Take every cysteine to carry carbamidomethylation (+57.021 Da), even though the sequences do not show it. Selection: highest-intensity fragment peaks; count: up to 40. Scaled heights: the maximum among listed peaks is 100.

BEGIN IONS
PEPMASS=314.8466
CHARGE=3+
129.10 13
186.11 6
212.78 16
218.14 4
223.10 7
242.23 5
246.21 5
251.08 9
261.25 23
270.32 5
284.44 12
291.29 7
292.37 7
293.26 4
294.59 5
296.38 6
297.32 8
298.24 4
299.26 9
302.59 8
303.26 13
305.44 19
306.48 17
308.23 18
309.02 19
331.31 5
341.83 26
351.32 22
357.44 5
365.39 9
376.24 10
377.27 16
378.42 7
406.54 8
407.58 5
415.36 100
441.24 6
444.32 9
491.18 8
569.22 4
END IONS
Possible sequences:
1) IKPLDDNK | 0.99
Calculated monoisotopic mass: 941.5182 Da; Explained intensity: 51%; Backbone bonds with an ion: 6 of 7; Observed mass: 941.518 Da; Residues whose order the peaks leave open: N7-K8
Ion assignments: 129.10 (y1-H2O) | 242.23 (b2) | 246.21 (y4(2+)) | 261.25 (y2) | 284.44 (b5(2+)) | 302.59 (y5(2+)) | 309.02 (parent-H2O(3+)) | 341.83 (b6(2+)) | 351.32 (y6(2+)) | 376.24 (y3) | 415.36 (y7(2+)) | 491.18 (y4)

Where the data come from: Organism of origin: Magallana gigas. Recorded for this sample: material: gill mitochondria; extract: phosphoprotein-enriched mitochondrial proteins. The protease here was trypsin. The fragment scans are low resolution (about ±0.5 m/z).